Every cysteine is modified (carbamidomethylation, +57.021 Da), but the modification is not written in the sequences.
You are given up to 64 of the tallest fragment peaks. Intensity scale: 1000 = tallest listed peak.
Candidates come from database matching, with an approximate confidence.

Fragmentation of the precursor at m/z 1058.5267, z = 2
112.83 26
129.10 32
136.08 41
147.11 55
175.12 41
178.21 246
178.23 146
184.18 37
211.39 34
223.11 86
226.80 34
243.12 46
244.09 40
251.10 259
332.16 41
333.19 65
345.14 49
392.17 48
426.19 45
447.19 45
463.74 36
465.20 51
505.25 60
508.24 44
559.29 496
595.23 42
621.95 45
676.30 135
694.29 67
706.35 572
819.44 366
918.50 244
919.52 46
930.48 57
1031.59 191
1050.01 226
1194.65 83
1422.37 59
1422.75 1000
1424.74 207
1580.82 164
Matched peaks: y1 at 175.12; y3 at 333.19; y5 at 559.29; y6 at 706.35; y7 at 819.44; y8 at 918.50; y9 at 1031.59; y10 at 1194.65; y12 at 1422.75; y14 at 1580.82; b2 at 251.10; b4 at 465.20; b7 at 694.29; b3-H2O at 332.16; b4-H2O at 447.19; b7-H2O at 676.30; a2 at 223.11; prec-NH3^2+ at 1050.01; DAG internal at 244.09; DAGT internal at 345.14; PMY internal at 392.17; PMYL internal at 505.25; immonium Y at 136.08
Likeliest peptide: SYVDAGTPMYLVIFPEGTR (99%)
PTMs: none; Formula: C97H146N22O29S; Theoretical neutral mass: 2115.0347 Da; Intensity explained: 78%; Backbone bonds with an ion: 12 of 18; Measured neutral mass: 2115.039 Da

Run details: Sample details: run type: standard; material: synthetic tryptic peptide pool. The measurements used Orbitrap Fusion ETD as the mass spectrometer and HCD for fragmentation. Source: synthetic peptides.